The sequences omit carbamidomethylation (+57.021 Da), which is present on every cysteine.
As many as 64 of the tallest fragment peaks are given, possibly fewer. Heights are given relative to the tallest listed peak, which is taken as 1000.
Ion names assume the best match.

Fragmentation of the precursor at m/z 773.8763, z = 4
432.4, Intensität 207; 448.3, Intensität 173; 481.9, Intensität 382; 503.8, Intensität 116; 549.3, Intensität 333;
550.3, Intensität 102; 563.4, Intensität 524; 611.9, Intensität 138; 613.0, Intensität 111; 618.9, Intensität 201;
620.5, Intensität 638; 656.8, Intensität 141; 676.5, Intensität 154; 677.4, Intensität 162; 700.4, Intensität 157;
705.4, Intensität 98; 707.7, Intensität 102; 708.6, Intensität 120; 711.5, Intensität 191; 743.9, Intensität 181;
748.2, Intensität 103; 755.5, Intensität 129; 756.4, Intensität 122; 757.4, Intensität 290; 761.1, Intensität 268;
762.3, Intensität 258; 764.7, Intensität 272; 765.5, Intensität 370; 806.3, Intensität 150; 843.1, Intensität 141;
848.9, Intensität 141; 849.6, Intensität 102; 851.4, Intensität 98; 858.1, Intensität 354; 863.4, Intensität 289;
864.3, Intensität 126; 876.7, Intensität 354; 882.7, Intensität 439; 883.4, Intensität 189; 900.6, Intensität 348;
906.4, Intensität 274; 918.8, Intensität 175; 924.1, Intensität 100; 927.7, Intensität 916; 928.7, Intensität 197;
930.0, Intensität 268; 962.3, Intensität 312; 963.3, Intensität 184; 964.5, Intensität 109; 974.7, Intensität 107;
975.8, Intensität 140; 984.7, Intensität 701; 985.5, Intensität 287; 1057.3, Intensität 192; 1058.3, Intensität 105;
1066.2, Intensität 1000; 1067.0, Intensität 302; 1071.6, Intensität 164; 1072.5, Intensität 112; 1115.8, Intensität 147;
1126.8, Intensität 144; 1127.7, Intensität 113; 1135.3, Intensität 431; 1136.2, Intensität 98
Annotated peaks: 448.3 y4 | 549.3 y5 | 677.4 y6 | 765.5 y14^2+ | 927.7 y17^2+ | 1066.2 y19^2+ | 1115.8 y20^2+ | 700.4 b6 | 863.4 b7 | 432.4 b7^2+ | 962.3 b8 | 481.9 b8^2+ | 620.5 b10^2+ | 1135.3 b20^2+ | 882.7 b23^3+ | 563.4 b9^2+ or y10^2+ | 806.3 y7-18 or b21^3+ | 984.7 y18^2+ or b17^2+ | 550.3 y5 isotope | 864.3 b7 isotope | 963.3 b8 isotope
Putative peptide: RPTCGQYVYNPNIHPGITAEFQTAAMR [firm]
Modifications: only the fixed ones
Explained intensity: 50%
Cleavages seen: 9 of 26
Neutral mass: 3091.476 Da
Order not fixed by the main ion series: R1-Q6, Y9-N10, P11-I13, H14-E20, A24-R27

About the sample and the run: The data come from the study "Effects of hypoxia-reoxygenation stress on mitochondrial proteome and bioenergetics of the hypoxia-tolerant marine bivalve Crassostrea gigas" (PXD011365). Species of origin: Magallana gigas. Conditions of this sample: material: gill mitochondria; extract: phosphoprotein-enriched mitochondrial proteins. The digest was prepared with trypsin. Fragments were measured at unit resolution, so match them within 0.5 m/z.